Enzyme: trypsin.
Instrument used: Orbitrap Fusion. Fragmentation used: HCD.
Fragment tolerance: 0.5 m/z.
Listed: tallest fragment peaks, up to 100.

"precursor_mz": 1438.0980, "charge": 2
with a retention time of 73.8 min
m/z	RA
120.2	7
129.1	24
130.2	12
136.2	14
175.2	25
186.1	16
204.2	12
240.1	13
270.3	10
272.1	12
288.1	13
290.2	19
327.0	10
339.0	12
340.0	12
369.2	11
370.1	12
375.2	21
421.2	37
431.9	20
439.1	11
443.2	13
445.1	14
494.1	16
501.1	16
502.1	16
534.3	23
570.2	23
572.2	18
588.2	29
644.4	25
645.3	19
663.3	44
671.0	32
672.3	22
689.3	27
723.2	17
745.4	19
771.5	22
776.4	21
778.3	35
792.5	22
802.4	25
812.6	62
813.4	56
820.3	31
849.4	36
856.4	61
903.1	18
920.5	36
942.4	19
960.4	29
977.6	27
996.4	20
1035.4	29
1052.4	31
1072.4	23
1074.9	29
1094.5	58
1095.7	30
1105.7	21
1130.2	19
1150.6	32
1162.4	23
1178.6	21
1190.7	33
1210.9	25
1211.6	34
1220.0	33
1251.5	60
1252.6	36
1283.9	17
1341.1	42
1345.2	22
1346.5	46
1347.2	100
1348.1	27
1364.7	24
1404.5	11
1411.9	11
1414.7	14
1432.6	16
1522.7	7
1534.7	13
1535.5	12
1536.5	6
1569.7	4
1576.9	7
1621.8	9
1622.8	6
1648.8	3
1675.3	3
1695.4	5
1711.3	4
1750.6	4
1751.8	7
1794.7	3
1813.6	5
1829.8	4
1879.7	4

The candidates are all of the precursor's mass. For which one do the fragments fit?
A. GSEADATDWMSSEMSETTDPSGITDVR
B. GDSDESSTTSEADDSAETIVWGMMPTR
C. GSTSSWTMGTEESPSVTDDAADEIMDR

Which one? C, GSTSSWTMGTEESPSVTDDAADEIMDR. The b and y ions that match come to 2 for A, 4 for B and 17 for C.

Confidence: high
Explained peaks: y1 = 175.2 | y2-18 = 272.1 | y2 = 290.2 | y3 = 421.2 | y4 = 534.3 | b6-18 = 588.2 | y5 = 663.3 | b7-18 = 689.3 | y6 = 778.3 | b8-18 = 820.3 | y7 = 849.4 | y8 = 920.5 | b10 = 996.4 | y9 = 1035.4 | y10 = 1150.6 | y11 = 1251.5 | y11 M+1 = 1252.6 | y14 = 1534.7 | y14 M+1 = 1535.5 | y16 = 1750.6 | y17 = 1879.7